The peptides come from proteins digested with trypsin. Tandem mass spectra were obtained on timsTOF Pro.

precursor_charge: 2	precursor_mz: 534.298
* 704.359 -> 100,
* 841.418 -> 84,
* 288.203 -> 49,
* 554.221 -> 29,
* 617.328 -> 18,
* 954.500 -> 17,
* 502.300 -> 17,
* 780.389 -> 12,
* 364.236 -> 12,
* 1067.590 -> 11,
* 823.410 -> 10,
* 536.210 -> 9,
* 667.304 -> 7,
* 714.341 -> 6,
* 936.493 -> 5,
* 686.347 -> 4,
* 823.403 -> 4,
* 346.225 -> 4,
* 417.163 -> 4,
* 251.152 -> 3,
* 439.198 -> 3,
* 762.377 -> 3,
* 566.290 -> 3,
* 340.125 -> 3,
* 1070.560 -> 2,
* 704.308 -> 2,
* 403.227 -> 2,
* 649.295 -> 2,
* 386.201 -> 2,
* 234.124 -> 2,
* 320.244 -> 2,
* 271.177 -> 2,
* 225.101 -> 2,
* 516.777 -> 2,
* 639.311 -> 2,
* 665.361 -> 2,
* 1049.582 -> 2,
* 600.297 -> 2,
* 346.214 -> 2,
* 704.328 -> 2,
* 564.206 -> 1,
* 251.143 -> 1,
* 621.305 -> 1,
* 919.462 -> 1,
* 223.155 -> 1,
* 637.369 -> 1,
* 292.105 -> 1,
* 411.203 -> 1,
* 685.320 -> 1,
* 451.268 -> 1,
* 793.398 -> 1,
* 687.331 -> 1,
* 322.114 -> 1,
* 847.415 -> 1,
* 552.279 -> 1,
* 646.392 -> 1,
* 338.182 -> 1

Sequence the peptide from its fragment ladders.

Since the precursor at m/z 534.298 has charge 2+, its neutral mass is 1066.581 Da.

y series, read from the C-terminus, beginning at water plus a proton (19.018):
y2 288.203: +269.185 = a gap that could be L/I + R
y3 403.227: +115.024 = D
y4 502.300: +99.073 = V
y5 617.328: +115.028 = D
y6 704.359: +87.031 = S
y7 841.418: +137.059 = H
y8 954.500: +113.082 = L/I
What remains between the final y ion and the whole peptide (MH+)? 113.09 = L/I

Reading from the N-terminal end, the b series starts at a proton (1.007):
b? 364.236: +363.229 = unidentified residues
b? 451.268: +87.032 = S
b? 566.290: +115.022 = D
b? 665.361: +99.071 = V
b? 780.389: +115.028 = D
Subtract the last b ion from the whole peptide (MH+, less water): 269.19 = a gap that could be L/I + R

These singly charged ions give only part of the sequence: LLHSDVD[gap 269.185]. Each L may be isoleucine.

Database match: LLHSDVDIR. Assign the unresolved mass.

IR weighs 269.185, for the gap of 269.185.
The peptide's calculated mass is 1066.577 Da.

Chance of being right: 0.99
Explained peaks: 223.155: internal-LH-CO, 251.152: internal-LH, 271.177: y2-NH3, 288.203: y2, 322.114: internal-HSD-H2O, 338.182: internal-LHS, 340.125: internal-HSD, 346.225: b3-H2O, 364.236: b3, 386.201: y3-NH3, 403.227: y3, 417.163: internal-SDVD, 451.268: b4, 502.300: y4, 566.290: b5, 600.297: y5-NH3, 617.328: y5, 637.369: a6, 665.361: b6, 686.347: y6-H2O, 687.331: y6-NH3, 704.359: y6, 762.377: b7-H2O, 780.389: b7, 823.403: y7-H2O, 841.418: y7, 936.493: y8-H2O, 954.500: y8, 1067.590: precursor